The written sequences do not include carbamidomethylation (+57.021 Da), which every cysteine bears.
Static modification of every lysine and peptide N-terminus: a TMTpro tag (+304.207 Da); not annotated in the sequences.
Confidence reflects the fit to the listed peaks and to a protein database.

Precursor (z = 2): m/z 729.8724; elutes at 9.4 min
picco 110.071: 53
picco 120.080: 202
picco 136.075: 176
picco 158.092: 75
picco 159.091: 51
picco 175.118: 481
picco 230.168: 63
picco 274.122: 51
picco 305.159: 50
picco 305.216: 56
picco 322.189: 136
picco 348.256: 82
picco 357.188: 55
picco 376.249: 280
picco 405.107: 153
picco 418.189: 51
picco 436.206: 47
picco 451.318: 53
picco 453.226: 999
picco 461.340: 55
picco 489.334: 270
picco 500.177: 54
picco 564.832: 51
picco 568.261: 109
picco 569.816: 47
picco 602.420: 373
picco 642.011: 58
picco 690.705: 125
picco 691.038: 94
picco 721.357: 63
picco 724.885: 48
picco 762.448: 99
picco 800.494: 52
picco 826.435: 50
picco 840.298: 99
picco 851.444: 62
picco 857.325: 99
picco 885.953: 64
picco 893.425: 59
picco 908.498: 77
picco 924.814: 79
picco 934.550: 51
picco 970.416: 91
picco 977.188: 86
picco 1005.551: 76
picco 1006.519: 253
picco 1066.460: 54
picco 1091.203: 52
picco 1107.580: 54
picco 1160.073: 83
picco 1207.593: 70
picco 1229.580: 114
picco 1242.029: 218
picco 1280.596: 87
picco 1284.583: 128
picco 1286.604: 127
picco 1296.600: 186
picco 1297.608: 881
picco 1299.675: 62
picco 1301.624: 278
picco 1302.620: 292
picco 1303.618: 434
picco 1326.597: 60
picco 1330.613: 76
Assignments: y1 +R (175.118), y2 +F (322.189), y3 +M (453.226), y4 +D (568.261), y6 +CE (857.325), y7 +L (970.416), b1 +A (376.249), b2 +L (489.334), b3 +L (602.420), b4 +C (762.448), b6 +ED (1006.519), y1-NH3 (158.092), y2-NH3 (305.159), y3-NH3 (436.206), y6-NH3 (840.298), y8-NH3 (1066.460), a1 (348.256), a2 (461.340), precursor-NH3++ (721.357), LC internal (274.122), CED internal (405.107), imm F (120.080), cleaved tag (305.216)
Top candidate: ALLCEDMFR
Probability correct: 0.99
Alternative assignments: none found
Monoisotopic mass: 1457.7331 Da | Share of listed intensity explained: 46% | Protein: Fatty-acid amide hydrolase 1 (FAAH, O00519) | Position in protein: 296-304 | Species: Homo sapiens | Neutral mass: 1457.730 Da | Residues the ladder does not order: none

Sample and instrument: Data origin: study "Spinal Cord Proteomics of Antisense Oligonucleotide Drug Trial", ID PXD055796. The sample derives from Homo sapiens. Experimental condition: run type: fraction series; material: spinal cord tissue; extract: high-pH reversed-phase peptide fraction; fraction: 86. Digested with trypsin. Data were collected with HCD fragmentation on Orbitrap Astral.